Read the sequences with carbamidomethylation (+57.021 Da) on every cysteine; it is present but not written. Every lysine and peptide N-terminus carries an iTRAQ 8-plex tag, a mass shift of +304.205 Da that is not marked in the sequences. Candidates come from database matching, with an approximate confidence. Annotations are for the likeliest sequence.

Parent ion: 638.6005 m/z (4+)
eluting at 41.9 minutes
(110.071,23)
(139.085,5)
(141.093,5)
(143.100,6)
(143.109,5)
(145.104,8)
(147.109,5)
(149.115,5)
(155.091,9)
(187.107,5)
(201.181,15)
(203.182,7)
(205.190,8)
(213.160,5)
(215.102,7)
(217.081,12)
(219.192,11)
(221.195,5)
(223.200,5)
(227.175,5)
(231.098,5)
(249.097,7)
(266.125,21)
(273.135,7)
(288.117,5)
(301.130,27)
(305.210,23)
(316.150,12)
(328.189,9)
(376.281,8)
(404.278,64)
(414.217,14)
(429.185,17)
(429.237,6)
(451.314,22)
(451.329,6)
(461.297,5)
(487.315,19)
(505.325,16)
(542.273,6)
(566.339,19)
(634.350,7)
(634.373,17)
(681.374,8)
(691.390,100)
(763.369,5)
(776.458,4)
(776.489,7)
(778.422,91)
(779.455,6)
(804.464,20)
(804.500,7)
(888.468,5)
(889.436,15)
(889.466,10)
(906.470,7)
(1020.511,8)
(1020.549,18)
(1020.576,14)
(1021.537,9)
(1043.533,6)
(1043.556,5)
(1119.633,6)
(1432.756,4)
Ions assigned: 451.314 -> y1, 566.339 -> y2, 681.374 -> y3, 778.422 -> y4, 906.470 -> y5, 1043.533 -> y6, 1432.756 -> y9, 404.278 -> b1, 505.325 -> b2, 634.373 -> b3, 691.390 -> b4, 804.464 -> b5, 1020.549 -> b7, 1119.633 -> b8, 888.468 -> y5-H2O, 889.466 -> y5-NH3, 487.315 -> b2-H2O, 376.281 -> a1, 634.350 -> prec-NH3++++, 187.107 -> DV-CO internal, 215.102 -> DV internal, 217.081 -> TD internal, 227.175 -> IL internal, 231.098 -> TE internal, 266.125 -> HQ internal, 273.135 -> YH-CO internal, 288.117 -> TEG internal, 301.130 -> YH internal, 316.150 -> TDV internal, 429.185 -> YHQ internal, 110.071 -> immonium H, 305.210 -> whole tag
Proposed peptide: VTEGLTDVILYHQPDDK
Posterior probability: 99%
Molecular formula: C100[13C]14H183N27[15N]2O36
Precursor mass error: -2.4 ppm
Explained intensity: 72%
Source protein: Synaptotagmin binding cytoplasmic RNA interacting protein (SYNCRIP, A0ABI7Y5X3)
Protein positions: 278-294
Organism: Felis catus
Measured neutral mass: 2550.373 Da

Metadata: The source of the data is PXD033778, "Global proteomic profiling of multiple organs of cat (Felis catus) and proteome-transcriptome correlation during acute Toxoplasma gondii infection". The sample analysed here came from Felis catus. Conditions of this sample: time: 7 days post-infection. Proteins were digested with trypsin. These spectra were measured on TripleTOF 5600.